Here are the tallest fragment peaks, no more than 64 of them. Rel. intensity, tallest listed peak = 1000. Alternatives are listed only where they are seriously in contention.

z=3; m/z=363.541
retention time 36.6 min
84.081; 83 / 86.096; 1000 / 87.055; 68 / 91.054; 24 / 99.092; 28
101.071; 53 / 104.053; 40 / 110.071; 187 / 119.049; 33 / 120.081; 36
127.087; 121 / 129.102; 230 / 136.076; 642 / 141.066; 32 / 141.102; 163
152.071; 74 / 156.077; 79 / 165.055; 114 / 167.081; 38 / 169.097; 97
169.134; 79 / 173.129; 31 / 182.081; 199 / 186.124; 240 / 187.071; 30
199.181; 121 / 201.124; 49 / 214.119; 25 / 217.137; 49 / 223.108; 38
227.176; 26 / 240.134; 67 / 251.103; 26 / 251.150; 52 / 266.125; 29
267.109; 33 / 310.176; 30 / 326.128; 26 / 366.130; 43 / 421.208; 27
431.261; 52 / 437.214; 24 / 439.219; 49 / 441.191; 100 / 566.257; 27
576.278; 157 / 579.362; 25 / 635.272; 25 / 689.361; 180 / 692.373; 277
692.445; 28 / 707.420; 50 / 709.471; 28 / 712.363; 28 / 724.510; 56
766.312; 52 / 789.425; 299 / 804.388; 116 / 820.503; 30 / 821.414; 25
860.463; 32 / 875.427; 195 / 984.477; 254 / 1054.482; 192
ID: LSKLIHQSY [probable, 95%]
Mods: none
Monoisotopic mass: 1087.6026 Da
Matched intensity: 35%
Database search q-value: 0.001
Protein's organism: Homo sapiens
Precursor neutral mass: 1087.601 Da
Residues the ladder does not order: L1-S2, K3-H6
Assigned peaks:
182.08 → y1
201.12 → b2
692.45 → b6
820.50 → b7
251.10 → y2-H2O
173.13 → a2
84.08 → K-NH3 immonium
86.10 → L/I immonium
101.07 → Q immonium
110.07 → H immonium
136.08 → Y immonium

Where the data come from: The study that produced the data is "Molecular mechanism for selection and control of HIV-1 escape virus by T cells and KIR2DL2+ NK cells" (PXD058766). Species listed for the study: Homo sapiens and Human immunodeficiency virus 1. Experimental condition: strain: CD4.221-C*12:02; material: B lymphoblastoid cells; treatment: HIV-1 NL4-3 PolV472A infection; genotype: virus Pol V472A mutant; time: 3 days post infection; extract: HLA class I peptides (W6/32 immunoprecipitation); fraction: even fraction pool. Note that the peptides were measured with no protease digestion. MS used: Q Exactive HF.